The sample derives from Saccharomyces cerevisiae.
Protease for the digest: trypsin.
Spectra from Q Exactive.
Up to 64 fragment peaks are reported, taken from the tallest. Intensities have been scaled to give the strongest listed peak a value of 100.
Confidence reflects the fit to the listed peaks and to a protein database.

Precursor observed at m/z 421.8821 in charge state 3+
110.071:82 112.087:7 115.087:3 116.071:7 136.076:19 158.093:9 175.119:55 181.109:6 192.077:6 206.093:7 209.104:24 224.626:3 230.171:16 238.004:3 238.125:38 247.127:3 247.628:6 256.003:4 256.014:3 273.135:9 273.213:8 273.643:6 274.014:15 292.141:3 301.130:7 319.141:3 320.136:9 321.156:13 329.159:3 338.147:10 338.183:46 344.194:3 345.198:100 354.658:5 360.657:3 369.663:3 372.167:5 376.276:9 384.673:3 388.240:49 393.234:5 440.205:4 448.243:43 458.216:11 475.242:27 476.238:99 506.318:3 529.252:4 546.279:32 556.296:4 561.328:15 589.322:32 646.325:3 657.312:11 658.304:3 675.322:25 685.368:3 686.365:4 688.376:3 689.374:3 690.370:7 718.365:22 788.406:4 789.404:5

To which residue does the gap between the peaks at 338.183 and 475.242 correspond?
Measured gap 137.059 versus residue mass 137.059: a match to histidine (H).

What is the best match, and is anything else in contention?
{"[TMT6plex]-DMIEAHYR": "99%"}

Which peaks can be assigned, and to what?
345.198 -> b(1) | 476.238 -> b(2) | 110.071 -> immonium H | 175.119 -> y(1) | 338.183 -> y(2) | 448.243 -> a(2) | 238.125 -> y(3)++ | 546.279 -> y(4) | 589.322 -> b(3) | 475.242 -> y(3) | 675.322 -> y(5) | 209.104 -> internal-AH | 718.365 -> b(4) | 136.076 -> immonium Y | 230.171 -> intact tag | 561.328 -> a(3) | 321.156 -> y(2)-NH3 | 657.312 -> y(5)-H2O | 458.216 -> y(3)-NH3 | 338.147 -> internal-EAH | 320.136 -> internal-EAH-H2O | 158.093 -> y(1)-NH3 | 273.135 -> internal-HY-CO | 112.087 -> immonium R-NH3 | 301.130 -> internal-HY | 690.370 -> a(4) | 181.109 -> internal-AH-CO | 273.643 -> y(4)++ | 372.167 -> internal-AHY | 789.404 -> b(5) | 788.406 -> y(6) | 529.252 -> y(4)-NH3 | 329.159 -> y(5)-H2O++

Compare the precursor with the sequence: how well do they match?
Theoretical m/z = 421.8833, thus error = -2.8 ppm.

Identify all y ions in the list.
y1, y2, y3, y4, y5 and y6.